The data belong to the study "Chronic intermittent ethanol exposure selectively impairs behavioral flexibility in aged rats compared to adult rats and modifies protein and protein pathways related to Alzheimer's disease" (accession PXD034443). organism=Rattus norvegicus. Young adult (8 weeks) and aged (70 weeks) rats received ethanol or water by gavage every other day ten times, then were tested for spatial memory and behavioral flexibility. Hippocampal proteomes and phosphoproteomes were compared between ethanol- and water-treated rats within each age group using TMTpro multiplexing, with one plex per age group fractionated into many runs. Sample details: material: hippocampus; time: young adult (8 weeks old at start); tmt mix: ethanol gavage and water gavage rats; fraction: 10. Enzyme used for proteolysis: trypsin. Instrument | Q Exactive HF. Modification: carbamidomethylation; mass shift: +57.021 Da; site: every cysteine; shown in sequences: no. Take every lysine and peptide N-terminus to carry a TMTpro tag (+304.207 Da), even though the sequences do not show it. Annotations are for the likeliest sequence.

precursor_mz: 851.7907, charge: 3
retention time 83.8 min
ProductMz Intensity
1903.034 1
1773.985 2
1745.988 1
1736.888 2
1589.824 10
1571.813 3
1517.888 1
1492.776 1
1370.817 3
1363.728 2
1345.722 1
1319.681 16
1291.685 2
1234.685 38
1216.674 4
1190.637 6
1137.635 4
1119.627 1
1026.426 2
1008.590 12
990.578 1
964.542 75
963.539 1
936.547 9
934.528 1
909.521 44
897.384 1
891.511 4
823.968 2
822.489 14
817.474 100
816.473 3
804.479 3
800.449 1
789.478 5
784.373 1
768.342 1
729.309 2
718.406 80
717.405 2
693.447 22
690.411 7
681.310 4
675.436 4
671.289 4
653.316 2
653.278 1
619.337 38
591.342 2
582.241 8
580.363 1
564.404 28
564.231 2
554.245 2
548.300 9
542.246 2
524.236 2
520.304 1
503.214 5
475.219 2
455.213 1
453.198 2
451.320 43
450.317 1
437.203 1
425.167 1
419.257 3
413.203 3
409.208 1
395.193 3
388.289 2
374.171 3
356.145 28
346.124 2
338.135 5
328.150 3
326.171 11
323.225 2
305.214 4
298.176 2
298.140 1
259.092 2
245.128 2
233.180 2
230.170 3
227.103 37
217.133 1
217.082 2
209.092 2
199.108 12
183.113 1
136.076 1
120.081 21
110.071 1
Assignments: imm(F) at 120.081; internal-PE-CO at 199.108; internal-PE-H2O at 209.092; internal-SE at 217.082; internal-FP-CO at 217.133; internal-PE at 227.103; internal-FP at 245.128; internal-EE at 259.092; cleaved tag at 305.214; internal-PEV at 326.171; internal-PEE-H2O at 338.135; internal-SEE at 346.124; internal-PEE at 356.145; internal-FPE at 374.171; internal-PEVS at 413.203; b1 at 419.257; y1 at 451.320; internal-PEEP at 453.198; internal-EPEV at 455.213; internal-FPEE at 503.214; a2 at 520.304; internal-PEVSE at 542.246; b2 at 548.300; y2 at 564.404; internal-PEEPE at 582.241; a3 at 591.342; b3 at 619.337; internal-PEVSEE at 671.289; y3-H2O at 675.436; internal-PEEPEV at 681.310; a4 at 690.411; y3 at 693.447; b4 at 718.406; a5 at 789.478; b5-NH3 at 800.449; y4-H2O at 804.479; b5 at 817.474; y4 at 822.489; y5-H2O at 891.511; y5 at 909.521; a6 at 936.547; b6 at 964.542; y6-H2O at 990.578; y6 at 1008.590; y7-H2O at 1119.627; y7 at 1137.635; b8 at 1190.637; y8-H2O at 1216.674; y8 at 1234.685; a9 at 1291.685; b9 at 1319.681; y9-H2O at 1345.722; y9 at 1363.728; y10 at 1492.776; y11-H2O at 1571.813; y11 at 1589.824; y12 at 1736.888
ID: NEAVVFPEEPEVSEELK
Confidence: almost certain, 99%
Mods: only the fixed ones
Elemental formula: C102[13C]14H183N21[15N]4O38
Mass error: -0.2 ppm
Matched intensity: 92%
Backbone bonds with an ion: 16 of 16
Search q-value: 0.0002
Protein match: Calcium/calmodulin-dependent protein kinase kinase 1 (Camkk1, P97756)
Protein positions: 367-383
Protein's organism: Rattus norvegicus
Residues the ladder does not order: none